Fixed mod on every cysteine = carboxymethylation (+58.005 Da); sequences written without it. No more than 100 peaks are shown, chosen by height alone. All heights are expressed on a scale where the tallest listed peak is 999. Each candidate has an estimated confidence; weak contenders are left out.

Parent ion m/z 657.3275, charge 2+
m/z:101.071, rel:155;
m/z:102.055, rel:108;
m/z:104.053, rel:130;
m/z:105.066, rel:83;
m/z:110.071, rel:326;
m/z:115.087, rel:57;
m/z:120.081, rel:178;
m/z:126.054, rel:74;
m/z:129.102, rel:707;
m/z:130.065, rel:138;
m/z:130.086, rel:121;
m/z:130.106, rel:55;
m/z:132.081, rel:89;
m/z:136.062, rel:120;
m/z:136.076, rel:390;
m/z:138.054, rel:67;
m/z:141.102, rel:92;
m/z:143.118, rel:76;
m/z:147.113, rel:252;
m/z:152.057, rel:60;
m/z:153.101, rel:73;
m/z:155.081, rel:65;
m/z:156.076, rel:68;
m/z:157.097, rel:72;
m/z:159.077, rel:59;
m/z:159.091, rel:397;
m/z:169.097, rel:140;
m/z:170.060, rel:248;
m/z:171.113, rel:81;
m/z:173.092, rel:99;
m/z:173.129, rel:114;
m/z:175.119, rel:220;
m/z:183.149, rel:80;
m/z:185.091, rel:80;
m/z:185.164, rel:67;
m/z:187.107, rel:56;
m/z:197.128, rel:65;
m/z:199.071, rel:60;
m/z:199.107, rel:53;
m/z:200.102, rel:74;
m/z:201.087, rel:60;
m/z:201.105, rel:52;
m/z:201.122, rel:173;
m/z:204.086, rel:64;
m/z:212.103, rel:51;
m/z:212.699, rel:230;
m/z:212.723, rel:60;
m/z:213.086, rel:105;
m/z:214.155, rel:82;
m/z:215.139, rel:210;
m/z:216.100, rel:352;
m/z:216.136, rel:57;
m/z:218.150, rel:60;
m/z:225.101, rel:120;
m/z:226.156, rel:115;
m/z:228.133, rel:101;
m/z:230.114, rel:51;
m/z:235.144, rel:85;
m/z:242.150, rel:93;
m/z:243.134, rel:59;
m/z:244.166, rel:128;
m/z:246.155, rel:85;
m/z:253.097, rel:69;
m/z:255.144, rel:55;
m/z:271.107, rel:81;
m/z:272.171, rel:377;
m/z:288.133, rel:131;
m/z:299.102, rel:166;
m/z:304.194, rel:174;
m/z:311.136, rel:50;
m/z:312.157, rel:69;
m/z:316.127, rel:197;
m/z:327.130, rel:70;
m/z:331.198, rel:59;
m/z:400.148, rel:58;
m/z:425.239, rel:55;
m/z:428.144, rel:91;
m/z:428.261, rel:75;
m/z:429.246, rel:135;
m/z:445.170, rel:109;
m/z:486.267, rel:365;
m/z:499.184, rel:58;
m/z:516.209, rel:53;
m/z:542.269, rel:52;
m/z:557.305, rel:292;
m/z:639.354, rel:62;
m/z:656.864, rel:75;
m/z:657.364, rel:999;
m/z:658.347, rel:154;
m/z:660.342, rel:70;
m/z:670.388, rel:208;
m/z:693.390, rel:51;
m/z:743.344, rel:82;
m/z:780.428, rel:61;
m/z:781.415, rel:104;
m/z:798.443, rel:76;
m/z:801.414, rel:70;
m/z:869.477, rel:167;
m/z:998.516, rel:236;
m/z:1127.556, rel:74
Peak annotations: y(1)-H2O at 129.102 | Imm-W at 159.091 | y(5) at 486.267 | y(6) at 557.305 | y(1) at 147.113 | y(10) at 998.516 | y(7) at 670.388 | b(2) at 316.127 | y(2)-NH3 at 201.122 | y(9) at 869.477 | Imm-Q at 101.071 | y(4) at 429.246 | a(2) at 288.133 | y(1)-NH3 at 130.086 | b(3) at 445.170 | Imm-E at 102.055 | y(8)-NH3 at 781.415 | internal LAG at 242.150 | y(8) at 798.443 | y(11) at 1127.556 | y(2) at 218.150 | y(1)-H2O 13C at 130.106 | b(4) at 516.209
First choice: WEEAQLAGPNAK 0.99
Mass error: -0.5 ppm
Share of listed intensity explained: 32%
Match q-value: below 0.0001
Protein match: Adhesion G protein-coupled receptor B1 (ADGRB1, F7ILC2)
Species: Callithrix jacchus
Measured neutral mass: 1312.640 Da

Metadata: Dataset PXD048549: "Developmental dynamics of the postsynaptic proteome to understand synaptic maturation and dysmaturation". The study's record names Callithrix jacchus and Mus musculus. Recorded for this sample: health: normal; time: adult; extract: postsynaptic density fraction. Proteins were digested with trypsin. Precursors were fragmented using HCD; instrument: Q Exactive HF-X.